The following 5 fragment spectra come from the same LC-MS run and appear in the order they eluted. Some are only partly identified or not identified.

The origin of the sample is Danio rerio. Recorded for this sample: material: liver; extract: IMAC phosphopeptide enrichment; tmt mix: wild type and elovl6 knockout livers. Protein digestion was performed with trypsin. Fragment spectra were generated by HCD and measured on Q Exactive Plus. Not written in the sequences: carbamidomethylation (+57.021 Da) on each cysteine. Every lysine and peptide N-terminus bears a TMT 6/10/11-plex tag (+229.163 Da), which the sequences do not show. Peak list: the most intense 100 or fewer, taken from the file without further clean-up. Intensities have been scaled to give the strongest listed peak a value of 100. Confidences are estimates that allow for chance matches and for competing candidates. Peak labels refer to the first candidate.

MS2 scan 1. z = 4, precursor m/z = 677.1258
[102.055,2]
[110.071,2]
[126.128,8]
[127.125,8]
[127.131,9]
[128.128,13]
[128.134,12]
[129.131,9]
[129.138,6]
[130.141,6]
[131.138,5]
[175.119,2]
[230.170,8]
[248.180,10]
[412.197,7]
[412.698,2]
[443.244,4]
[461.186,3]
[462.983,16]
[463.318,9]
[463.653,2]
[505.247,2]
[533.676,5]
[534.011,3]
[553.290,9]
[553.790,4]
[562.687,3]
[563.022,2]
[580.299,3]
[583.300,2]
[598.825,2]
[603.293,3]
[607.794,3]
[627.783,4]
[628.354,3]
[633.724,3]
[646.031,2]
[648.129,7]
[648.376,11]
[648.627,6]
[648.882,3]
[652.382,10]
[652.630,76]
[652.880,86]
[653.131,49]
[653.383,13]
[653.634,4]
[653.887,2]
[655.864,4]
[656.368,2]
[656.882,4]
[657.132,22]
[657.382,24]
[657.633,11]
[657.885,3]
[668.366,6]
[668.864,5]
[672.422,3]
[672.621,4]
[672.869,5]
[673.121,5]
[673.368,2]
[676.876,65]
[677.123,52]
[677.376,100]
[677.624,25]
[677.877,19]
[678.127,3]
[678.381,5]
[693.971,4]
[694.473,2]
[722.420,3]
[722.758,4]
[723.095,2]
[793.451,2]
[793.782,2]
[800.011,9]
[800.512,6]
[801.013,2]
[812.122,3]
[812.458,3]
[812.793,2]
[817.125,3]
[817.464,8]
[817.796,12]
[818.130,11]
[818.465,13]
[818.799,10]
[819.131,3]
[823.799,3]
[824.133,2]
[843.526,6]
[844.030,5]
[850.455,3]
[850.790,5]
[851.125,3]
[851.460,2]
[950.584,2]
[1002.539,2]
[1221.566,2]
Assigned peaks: {"672.422": "y4", "693.971": "y6(2+)", "462.983": "y6(3+)", "800.011": "y8(2+)", "533.676": "y8(3+)", "843.526": "y9(2+)", "562.687": "y9(3+)", "633.724": "y11(3+)", "722.420": "y13(3+)", "461.186": "b6(2+)", "443.244": "b3-H3PO4", "580.299": "b4-H3PO4", "412.197": "b6-H3PO4(2+)", "505.247": "b8-H3PO4(2+)", "1221.566": "b10-H3PO4", "652.630": "precursor-H3PO4(4+)", "672.621": "precursor-H2O(4+)", "672.869": "precursor-NH3(4+)", "677.123": "precursor(4+)", "102.055": "immonium E", "110.071": "immonium H", "230.170": "whole tag", "126.128": "reporter ion", "127.125": "reporter ion", "127.131": "reporter ion", "128.128": "reporter ion", "128.134": "reporter ion", "129.131": "reporter ion", "129.138": "reporter ion", "130.141": "reporter ion", "131.138": "reporter ion", "412.698": "b6-H3PO4(2+) M+1", "463.318": "y6(3+) M+1", "463.653": "y6(3+) M+2", "534.011": "y8(3+) M+1", "563.022": "y9(3+) M+1", "652.880": "precursor-H3PO4(4+) M+1", "653.131": "precursor-H3PO4(4+) M+2", "653.383": "precursor-H3PO4(4+) M+3", "673.121": "precursor-NH3(4+) M+1", "673.368": "precursor-NH3(4+) M+2", "677.376": "precursor(4+) M+1", "677.624": "precursor(4+) M+2", "677.877": "precursor(4+) M+3", "694.473": "y6(2+) M+1", "722.758": "y13(3+) M+1", "723.095": "y13(3+) M+2", "800.512": "y8(2+) M+1", "801.013": "y8(2+) M+2", "844.030": "y9(2+) M+1"}
Peptide: SGS[Phospho]HENVSPDKKPQAK, 0.60; or S[Phospho]GSHENVSPDKKPQAK, 0.35

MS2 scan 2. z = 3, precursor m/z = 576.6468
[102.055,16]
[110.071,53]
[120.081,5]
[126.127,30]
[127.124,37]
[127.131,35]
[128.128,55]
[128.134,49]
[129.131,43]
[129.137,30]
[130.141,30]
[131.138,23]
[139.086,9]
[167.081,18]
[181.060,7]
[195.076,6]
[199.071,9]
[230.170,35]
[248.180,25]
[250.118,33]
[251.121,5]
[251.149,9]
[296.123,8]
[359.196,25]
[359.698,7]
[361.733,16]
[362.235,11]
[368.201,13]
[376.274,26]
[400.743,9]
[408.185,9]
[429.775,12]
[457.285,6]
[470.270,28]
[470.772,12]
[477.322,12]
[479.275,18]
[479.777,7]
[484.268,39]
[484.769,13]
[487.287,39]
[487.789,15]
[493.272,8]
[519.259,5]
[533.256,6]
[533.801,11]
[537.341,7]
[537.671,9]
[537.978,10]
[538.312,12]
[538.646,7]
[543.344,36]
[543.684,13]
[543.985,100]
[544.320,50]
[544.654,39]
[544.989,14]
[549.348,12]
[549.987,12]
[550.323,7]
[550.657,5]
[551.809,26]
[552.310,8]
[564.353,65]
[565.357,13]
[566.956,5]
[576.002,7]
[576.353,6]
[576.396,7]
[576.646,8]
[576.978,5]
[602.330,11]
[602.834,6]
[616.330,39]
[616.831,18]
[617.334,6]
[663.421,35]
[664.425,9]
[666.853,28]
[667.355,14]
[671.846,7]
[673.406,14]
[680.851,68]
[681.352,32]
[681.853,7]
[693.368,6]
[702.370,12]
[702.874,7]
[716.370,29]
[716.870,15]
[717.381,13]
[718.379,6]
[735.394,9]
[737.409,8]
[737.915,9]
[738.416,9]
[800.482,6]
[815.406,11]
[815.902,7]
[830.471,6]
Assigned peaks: {"376.274": "y1", "477.322": "y2", "564.353": "y3", "663.421": "y4", "800.482": "y5", "400.743": "y5(2+)", "457.285": "y6(2+)", "408.185": "b4(2+)", "533.256": "b6(2+)", "359.196": "b4-H3PO4(2+)", "830.471": "b5-H3PO4", "484.268": "b6-H3PO4(2+)", "533.801": "b7-H3PO4(2+)", "543.985": "precursor-H3PO4(3+)", "576.646": "precursor(3+)", "110.071": "immonium H", "120.081": "immonium F", "230.170": "whole tag", "126.127": "reporter ion", "127.124": "reporter ion", "127.131": "reporter ion", "128.128": "reporter ion", "128.134": "reporter ion", "129.131": "reporter ion", "129.137": "reporter ion", "130.141": "reporter ion", "131.138": "reporter ion", "359.698": "b4-H3PO4(2+) M+1", "484.769": "b6-H3PO4(2+) M+1", "544.320": "precursor-H3PO4(3+) M+1", "544.654": "precursor-H3PO4(3+) M+2", "544.989": "precursor-H3PO4(3+) M+3", "565.357": "y3 M+1", "576.978": "precursor(3+) M+1", "664.425": "y4 M+1"}
Peptide: RFS[Phospho]DLHVSTK, 0.99

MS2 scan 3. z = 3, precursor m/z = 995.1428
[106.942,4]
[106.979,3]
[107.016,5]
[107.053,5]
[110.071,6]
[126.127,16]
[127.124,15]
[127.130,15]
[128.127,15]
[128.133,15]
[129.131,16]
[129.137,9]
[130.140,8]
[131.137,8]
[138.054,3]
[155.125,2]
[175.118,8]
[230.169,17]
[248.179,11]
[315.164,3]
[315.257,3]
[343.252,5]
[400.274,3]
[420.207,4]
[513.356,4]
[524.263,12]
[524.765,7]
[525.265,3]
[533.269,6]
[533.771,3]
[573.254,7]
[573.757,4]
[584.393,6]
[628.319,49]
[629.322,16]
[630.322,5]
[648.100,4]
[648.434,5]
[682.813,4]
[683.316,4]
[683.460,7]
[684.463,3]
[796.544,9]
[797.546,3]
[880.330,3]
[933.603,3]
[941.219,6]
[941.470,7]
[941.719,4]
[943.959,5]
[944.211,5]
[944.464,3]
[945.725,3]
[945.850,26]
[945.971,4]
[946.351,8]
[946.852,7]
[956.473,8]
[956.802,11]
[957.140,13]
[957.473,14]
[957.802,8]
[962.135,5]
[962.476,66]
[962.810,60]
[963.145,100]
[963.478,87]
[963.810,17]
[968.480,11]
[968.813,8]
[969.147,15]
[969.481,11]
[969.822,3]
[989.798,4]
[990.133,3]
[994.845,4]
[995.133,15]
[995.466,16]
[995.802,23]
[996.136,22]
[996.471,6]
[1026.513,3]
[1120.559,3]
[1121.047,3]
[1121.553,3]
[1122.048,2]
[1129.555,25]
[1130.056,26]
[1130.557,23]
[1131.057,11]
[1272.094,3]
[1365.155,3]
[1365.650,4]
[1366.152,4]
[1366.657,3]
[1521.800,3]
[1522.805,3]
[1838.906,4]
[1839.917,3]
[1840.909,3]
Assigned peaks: {"175.118": "y1", "628.319": "y5", "573.254": "y9(2+)", "343.252": "b1", "400.274": "b2", "513.356": "b3", "584.393": "b4", "683.460": "b5", "796.544": "b6", "933.603": "b7", "1521.800": "b13", "1838.906": "b16", "1026.513": "b18(2+)", "524.263": "y9-H3PO4(2+)", "682.813": "y12-H3PO4(2+)", "1272.094": "y24-H3PO4(2+)", "1129.555": "b20-H3PO4(2+)", "315.257": "a1", "962.476": "precursor-H3PO4(3+)", "995.133": "precursor(3+)", "110.071": "immonium H", "230.169": "whole tag", "126.127": "reporter ion", "127.124": "reporter ion", "127.130": "reporter ion", "128.127": "reporter ion", "128.133": "reporter ion", "129.131": "reporter ion", "129.137": "reporter ion", "130.140": "reporter ion", "131.137": "reporter ion", "524.765": "y9-H3PO4(2+) M+1", "525.265": "y9-H3PO4(2+) M+2", "573.757": "y9(2+) M+1", "629.322": "y5 M+1", "630.322": "y5 M+2", "683.316": "y12-H3PO4(2+) M+1", "684.463": "b5 M+1", "797.546": "b6 M+1", "962.810": "precursor-H3PO4(3+) M+1", "963.145": "precursor-H3PO4(3+) M+2", "963.478": "precursor-H3PO4(3+) M+3", "995.466": "precursor(3+) M+1", "995.802": "precursor(3+) M+2", "996.136": "precursor(3+) M+3", "1130.056": "b20-H3PO4(2+) M+1", "1130.557": "b20-H3PO4(2+) M+2", "1131.057": "b20-H3PO4(2+) M+3", "1522.805": "b13 M+1", "1839.917": "b16 M+1", "1840.909": "b16 M+2"}
Peptide: LGLAVIHGEAESDMADGRHS[Phospho]PPCVR, 0.99

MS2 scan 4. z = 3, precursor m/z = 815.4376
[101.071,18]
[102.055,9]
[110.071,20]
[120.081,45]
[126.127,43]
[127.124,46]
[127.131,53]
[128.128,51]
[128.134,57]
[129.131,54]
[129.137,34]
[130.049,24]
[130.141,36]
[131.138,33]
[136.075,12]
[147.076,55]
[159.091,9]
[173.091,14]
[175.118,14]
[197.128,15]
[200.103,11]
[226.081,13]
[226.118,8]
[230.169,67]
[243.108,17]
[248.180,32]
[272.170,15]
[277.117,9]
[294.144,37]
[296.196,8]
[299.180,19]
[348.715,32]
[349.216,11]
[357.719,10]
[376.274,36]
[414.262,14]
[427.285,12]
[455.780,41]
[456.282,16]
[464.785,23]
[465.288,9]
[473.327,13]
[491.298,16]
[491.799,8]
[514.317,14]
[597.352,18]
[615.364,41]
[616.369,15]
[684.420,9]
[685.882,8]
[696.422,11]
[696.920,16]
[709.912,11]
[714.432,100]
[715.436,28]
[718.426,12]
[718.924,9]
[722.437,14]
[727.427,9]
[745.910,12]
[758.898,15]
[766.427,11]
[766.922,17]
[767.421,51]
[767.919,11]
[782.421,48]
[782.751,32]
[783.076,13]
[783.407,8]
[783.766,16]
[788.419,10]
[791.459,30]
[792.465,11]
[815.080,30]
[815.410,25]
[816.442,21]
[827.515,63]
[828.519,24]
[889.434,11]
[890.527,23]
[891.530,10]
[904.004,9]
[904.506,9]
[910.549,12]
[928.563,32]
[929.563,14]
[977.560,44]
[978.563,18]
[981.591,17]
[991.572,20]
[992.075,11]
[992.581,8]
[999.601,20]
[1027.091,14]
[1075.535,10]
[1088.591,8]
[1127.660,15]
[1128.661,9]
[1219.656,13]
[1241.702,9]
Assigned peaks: {"147.076": "y1", "294.144": "y2", "722.437": "y4", "889.434": "y5", "1075.535": "y7", "514.317": "b3", "615.364": "b4", "714.432": "b5", "827.515": "b6", "928.563": "b7", "999.601": "b8", "1127.660": "b9", "1241.702": "b10", "277.117": "y2-NH3", "791.459": "y5-H3PO4", "890.527": "y6-H3PO4", "977.560": "y7-H3PO4", "1219.656": "y9-H3PO4", "597.352": "b4-H2O", "696.422": "b5-H2O", "910.549": "b7-H2O", "981.591": "b8-H2O", "991.572": "b15-H3PO4(2+)", "1027.091": "b16-H3PO4(2+)", "173.091": "internal-TA", "200.103": "internal-AQ", "243.108": "internal-QN", "101.071": "immonium Q", "120.081": "immonium F", "230.169": "whole tag", "126.127": "reporter ion", "127.124": "reporter ion", "127.131": "reporter ion", "128.128": "reporter ion", "128.134": "reporter ion", "129.131": "reporter ion", "129.137": "reporter ion", "130.141": "reporter ion", "131.138": "reporter ion", "616.369": "b4 M+1", "715.436": "b5 M+1", "792.465": "y5-H3PO4 M+1", "828.519": "b6 M+1", "891.530": "y6-H3PO4 M+1", "929.563": "b7 M+1", "978.563": "y7-H3PO4 M+1", "992.075": "b15-H3PO4(2+) M+1", "992.581": "b15-H3PO4(2+) M+2", "1128.661": "b9 M+1"}
Peptide: GNLTVLTAQNQSVS[Phospho]KAFQ, 0.99

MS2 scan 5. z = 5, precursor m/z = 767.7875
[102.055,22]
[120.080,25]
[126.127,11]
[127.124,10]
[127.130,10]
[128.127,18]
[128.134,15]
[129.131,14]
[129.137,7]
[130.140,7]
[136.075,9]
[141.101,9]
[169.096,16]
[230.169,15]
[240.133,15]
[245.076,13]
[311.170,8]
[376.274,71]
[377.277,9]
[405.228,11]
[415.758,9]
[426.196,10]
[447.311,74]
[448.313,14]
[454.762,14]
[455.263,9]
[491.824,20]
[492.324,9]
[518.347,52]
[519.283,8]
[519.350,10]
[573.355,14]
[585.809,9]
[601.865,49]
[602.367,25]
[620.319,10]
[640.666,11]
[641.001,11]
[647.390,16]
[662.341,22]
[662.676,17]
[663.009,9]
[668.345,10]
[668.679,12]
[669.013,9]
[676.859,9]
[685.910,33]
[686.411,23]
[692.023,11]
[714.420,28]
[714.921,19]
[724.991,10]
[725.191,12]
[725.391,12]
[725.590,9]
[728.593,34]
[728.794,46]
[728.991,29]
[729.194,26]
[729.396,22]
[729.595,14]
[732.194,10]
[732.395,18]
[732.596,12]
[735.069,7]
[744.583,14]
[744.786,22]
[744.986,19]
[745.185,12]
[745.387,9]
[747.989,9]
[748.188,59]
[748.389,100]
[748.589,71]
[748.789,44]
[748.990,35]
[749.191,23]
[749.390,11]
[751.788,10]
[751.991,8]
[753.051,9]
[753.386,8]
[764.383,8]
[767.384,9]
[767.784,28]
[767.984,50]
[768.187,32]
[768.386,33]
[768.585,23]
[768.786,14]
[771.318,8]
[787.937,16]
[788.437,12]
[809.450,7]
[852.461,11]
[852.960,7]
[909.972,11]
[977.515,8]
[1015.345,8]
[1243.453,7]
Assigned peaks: {"809.450": "y6", "405.228": "y6(2+)", "454.762": "y7(2+)", "519.283": "y8(2+)", "977.515": "y14(2+)", "753.051": "y17(3+)", "585.809": "b6(2+)", "415.758": "b4-H3PO4(2+)", "620.319": "b7-H3PO4(2+)", "676.859": "b8-H3PO4(2+)", "748.188": "precursor-H3PO4(5+)", "764.383": "precursor-NH3(5+)", "767.784": "precursor(5+)", "102.055": "immonium E", "120.080": "immonium F", "230.169": "whole tag", "126.127": "reporter ion", "127.124": "reporter ion", "127.130": "reporter ion", "128.127": "reporter ion", "128.134": "reporter ion", "129.131": "reporter ion", "129.137": "reporter ion", "130.140": "reporter ion", "455.263": "y7(2+) M+1", "748.389": "precursor-H3PO4(5+) M+1", "748.589": "precursor-H3PO4(5+) M+2", "748.789": "precursor-H3PO4(5+) M+3", "753.386": "y17(3+) M+1", "767.984": "precursor(5+) M+1", "768.187": "precursor(5+) M+2", "768.386": "precursor(5+) M+3"}
Peptide: KS[Phospho]SSLES[Phospho]LQTAMEEVSKDEVPFHRPR, 0.40; or KSS[Phospho]SLES[Phospho]LQTAMEEVSKDEVPFHRPR, 0.30; or KSSS[Phospho]LES[Phospho]LQTAMEEVSKDEVPFHRPR, 0.20; or other, 0.10